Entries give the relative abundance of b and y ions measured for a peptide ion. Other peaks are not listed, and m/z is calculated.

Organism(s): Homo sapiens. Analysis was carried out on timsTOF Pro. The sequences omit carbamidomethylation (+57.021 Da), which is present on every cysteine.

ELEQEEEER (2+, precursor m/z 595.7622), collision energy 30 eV
1) 562.25/924 <y4>
2) 629.28/505 <b5>
3) 691.29/623 <y5>
4) 819.35/999 <y6>
5) 948.39/559 <y7>

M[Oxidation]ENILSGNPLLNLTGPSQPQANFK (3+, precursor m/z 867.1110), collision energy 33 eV
1) 294.18/864 <y2>
2) 391.13/552 <b3>
3) 408.22/283 <y3>
4) 479.26/687 <y4>
5) 504.21/368 <b4>
6) 508.76/999 <y9 2+>
7) 537.27/701 <y10 2+>
8) 617.30/156 <b5>
9) 704.37/156 <y6>
10) 862.97/921 <y16 2+>
11) 875.39/319 <b8>
12) 1016.52/602 <y9>
13) 1073.54/446 <y10>
14) 1174.59/340 <y11>

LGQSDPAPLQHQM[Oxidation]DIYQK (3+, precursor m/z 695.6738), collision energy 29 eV
1) 275.17/156 <y2>
2) 299.17/227 <b3>
3) 386.20/765 <b4>
4) 438.23/307 <y3>
5) 501.23/543 <b5>
6) 539.75/213 <y8 2+>
7) 551.32/166 <y4>
8) 598.28/142 <b6>
9) 603.78/213 <y9 2+>
10) 660.32/206 <y10 2+>
11) 666.35/106 <y5>
12) 669.32/186 <b7>
13) 708.85/999 <y11 2+>
14) 710.34/151 <b13 2+>
15) 744.37/222 <y12 2+>
16) 767.85/118 <b14 2+>
17) 792.90/390 <y13 2+>
18) 813.38/140 <y6>
19) 850.41/312 <y14 2+>
20) 879.46/102 <b9>
21) 893.93/699 <y15 2+>
22) 941.44/149 <y7>
23) 957.95/212 <y16 2+>
24) 969.95/191 <b17 2+>
25) 986.47/270 <y17 2+>
26) 1007.52/78 <b10>
27) 1078.50/111 <y8>
28) 1416.69/123 <y11>
29) 1534.70/35 <b14>

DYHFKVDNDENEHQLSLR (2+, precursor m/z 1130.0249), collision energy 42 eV
1) 416.16/999 <b3>
2) 563.22/645 <b4>
3) 691.32/482 <b5>
4) 753.44/567 <y6>
5) 905.42/645 <b7>

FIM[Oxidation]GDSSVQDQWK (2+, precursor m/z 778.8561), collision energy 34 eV
1) 261.16/713 <b2>
2) 333.19/488 <y2>
3) 408.20/999 <b3>
4) 461.25/604 <y3>
5) 576.28/767 <y4>
6) 580.24/767 <b5>
7) 667.28/643 <b6>
8) 704.34/736 <y5>
9) 803.40/256 <y6>
10) 853.38/217 <b8>
11) 890.44/805 <y7>
12) 977.47/503 <y8>
13) 981.43/612 <b9>
14) 1149.52/387 <y10>
15) 1296.55/736 <y11>